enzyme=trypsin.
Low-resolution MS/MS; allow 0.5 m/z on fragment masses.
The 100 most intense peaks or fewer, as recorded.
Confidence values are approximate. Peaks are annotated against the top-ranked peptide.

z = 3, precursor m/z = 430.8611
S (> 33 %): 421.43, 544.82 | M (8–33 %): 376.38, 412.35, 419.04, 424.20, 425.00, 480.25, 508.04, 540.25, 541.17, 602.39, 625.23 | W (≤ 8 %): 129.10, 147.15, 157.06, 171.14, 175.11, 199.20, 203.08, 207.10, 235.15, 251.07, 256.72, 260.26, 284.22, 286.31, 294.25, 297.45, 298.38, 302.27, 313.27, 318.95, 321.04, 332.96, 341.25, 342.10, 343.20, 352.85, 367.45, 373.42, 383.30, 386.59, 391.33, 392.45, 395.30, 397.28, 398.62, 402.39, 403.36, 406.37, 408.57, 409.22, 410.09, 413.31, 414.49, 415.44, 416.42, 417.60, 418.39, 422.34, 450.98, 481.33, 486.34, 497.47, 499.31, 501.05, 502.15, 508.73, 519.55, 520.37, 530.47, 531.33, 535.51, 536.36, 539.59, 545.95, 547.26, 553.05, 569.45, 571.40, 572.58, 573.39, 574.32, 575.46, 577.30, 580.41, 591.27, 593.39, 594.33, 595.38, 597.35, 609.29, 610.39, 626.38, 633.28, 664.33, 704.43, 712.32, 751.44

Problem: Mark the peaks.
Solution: 544.82 -> y9++; 480.25 -> y4; 602.39 -> y10++; 609.29 -> y5; 203.08 -> b2; 294.25 -> y2; 481.33 -> y4 isotope; 610.39 -> y5 isotope; 147.15 -> y1

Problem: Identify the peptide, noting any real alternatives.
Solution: SDGMKYEGEFK 99%

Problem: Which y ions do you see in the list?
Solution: y1, y2, y4, y5, y9 and y10.

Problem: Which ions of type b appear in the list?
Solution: b2.

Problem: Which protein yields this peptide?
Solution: MORN repeat-containing protein 4 (A0A8W8IMX1), residues 77 to 87 (shared; other genes: 2).